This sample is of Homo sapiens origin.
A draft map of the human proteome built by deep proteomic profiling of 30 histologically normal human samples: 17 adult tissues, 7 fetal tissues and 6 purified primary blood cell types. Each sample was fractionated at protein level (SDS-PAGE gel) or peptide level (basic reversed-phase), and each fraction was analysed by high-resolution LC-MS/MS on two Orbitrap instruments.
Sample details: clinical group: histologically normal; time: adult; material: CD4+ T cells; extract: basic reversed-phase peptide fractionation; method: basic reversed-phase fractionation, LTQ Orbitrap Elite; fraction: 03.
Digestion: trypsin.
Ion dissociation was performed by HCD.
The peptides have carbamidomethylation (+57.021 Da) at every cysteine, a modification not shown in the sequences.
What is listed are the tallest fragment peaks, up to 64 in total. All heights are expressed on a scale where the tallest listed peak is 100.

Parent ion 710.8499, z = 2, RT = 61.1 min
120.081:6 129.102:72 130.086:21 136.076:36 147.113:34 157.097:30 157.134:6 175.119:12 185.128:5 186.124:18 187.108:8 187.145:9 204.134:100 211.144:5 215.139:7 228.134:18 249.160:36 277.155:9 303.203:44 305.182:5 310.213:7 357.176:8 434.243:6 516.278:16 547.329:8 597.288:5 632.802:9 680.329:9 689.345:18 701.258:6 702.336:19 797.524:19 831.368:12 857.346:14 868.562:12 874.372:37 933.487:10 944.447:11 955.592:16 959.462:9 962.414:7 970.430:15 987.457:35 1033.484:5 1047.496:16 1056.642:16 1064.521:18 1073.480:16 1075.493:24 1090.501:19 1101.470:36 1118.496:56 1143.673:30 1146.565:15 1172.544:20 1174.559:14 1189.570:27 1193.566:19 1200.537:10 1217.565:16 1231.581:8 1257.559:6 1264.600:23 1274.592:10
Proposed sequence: [+43.0058]-LAEMDRDLMVGK (confidence 0.98)
Modifications: carbamylation on the N-terminus
Calculated monoisotopic mass: 1419.6850 Da
Error: +0.2 ppm
Taxon: Homo sapiens
Stretches of unproven order: D5-D7
Peaks accounted for: {"a(1)": 129.102, "y(1)-NH3": 130.086, "y(1)": 147.113, "b(1)": 157.097, "y(2)-H2O": 186.124, "y(2)-NH3": 187.108, "y(2)": 204.134, "b(2)": 228.134, "y(3)": 303.203, "b(3)": 357.176, "y(4)": 434.243, "y(5)": 547.329, "y(10)^2": 597.288, "y(11)^2": 632.802, "prec-NH3^2": 702.336, "b(7)-NH3": 857.346, "b(7)": 874.372, "y(8)": 933.487, "a(8)": 959.462, "b(8)-NH3": 970.430, "b(8)": 987.457, "y(9)-NH3": 1047.496, "y(9)": 1064.521, "a(9)": 1090.501, "b(9)-NH3": 1101.470, "b(9)": 1118.496, "a(10)": 1189.570, "y(10)": 1193.566, "b(10)-NH3": 1200.537, "b(10)": 1217.565, "b(11)-NH3": 1257.559, "y(11)": 1264.600, "b(11)": 1274.592}